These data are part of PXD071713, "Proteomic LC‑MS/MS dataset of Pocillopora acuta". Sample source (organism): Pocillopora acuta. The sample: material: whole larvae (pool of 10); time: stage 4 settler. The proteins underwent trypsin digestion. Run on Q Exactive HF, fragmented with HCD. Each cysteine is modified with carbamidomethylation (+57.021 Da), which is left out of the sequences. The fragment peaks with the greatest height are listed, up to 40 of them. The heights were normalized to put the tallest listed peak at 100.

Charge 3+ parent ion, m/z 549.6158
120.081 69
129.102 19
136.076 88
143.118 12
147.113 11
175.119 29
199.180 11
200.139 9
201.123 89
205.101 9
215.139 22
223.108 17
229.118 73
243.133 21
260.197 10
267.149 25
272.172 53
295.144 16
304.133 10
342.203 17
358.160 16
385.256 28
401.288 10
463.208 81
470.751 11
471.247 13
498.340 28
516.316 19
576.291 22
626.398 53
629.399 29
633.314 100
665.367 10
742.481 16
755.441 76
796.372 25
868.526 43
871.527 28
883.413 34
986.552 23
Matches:
  FFLTGVVSYGIGCAR 0.99
Mods: only the fixed ones
Calculated mass: 1645.8286 Da
Precursor mass error: -1.9 ppm
Intensity explained: 39%
Residues the ladder does not order: L3-V6, G12-A14
Labelled peaks:
120.081 69 Imm-F
129.102 19 ?
136.076 88 Imm-Y
143.118 12 ?
147.113 11 ?
175.119 29 y1
199.180 11 ?
200.139 9 ?
201.123 89 ?
205.101 9 ?
215.139 22 ?
223.108 17 ?
229.118 73 ?
243.133 21 ?
260.197 10 ?
267.149 25 a2
272.172 53 ?
295.144 16 b2
304.133 10 ?
342.203 17 ?
358.160 16 ?
385.256 28 ?
401.288 10 ?
463.208 81 y4
470.751 11 ?
471.247 13 ?
498.340 28 ?
516.316 19 ?
576.291 22 y5
626.398 53 ?
629.399 29 ?
633.314 100 y6
665.367 10 b6
742.481 16 ?
755.441 76 ?
796.372 25 y7
868.526 43 ?
871.527 28 ?
883.413 34 y8
986.552 23 ?